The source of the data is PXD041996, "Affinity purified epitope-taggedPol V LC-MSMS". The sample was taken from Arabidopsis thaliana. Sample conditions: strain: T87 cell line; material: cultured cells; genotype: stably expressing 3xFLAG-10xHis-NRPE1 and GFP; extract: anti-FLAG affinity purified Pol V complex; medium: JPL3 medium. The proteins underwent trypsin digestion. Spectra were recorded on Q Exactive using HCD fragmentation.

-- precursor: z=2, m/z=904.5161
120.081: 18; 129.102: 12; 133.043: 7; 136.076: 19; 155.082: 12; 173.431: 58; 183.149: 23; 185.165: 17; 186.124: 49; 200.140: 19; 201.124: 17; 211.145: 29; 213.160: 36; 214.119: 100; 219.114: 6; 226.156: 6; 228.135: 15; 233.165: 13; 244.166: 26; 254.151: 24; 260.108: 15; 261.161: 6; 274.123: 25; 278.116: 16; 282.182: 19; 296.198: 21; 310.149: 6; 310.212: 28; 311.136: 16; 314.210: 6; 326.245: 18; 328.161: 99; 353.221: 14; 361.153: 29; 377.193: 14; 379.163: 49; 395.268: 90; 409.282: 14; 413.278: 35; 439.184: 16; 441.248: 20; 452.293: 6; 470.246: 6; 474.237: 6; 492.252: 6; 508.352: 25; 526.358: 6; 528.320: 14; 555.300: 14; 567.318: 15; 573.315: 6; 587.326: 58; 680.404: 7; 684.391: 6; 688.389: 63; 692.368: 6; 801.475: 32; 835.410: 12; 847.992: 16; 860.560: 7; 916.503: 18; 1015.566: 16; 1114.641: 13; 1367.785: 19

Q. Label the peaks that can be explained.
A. 688.389 -> y6; 801.475 -> y7; 916.503 -> y8; 1015.566 -> y9; 1114.641 -> y10; 1367.785 -> y13; 684.391 -> y13^2+; 214.119 -> b2; 328.161 -> b3; 441.248 -> b4; 129.102 -> y1-H2O; 310.149 -> b3-H2O; 311.136 -> b3-NH3; 186.124 -> a2; 254.151 -> PGV internal; 353.221 -> PGVV internal; 567.318 -> PGVVVD internal

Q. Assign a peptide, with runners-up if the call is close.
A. NVNLPGVVVDLPTLTEK
P(correct): 0.99
Other candidates: none

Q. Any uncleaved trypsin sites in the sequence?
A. None present.

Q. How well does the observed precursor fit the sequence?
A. Calculated m/z 904.5118 implies an error of +4.7 ppm.

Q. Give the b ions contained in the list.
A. b2, b3 and b4.

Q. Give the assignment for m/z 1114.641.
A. The peak at m/z 1114.641 is the ion y10, which here means the last 10 residues (VVDLPTLTEK), charge 1+.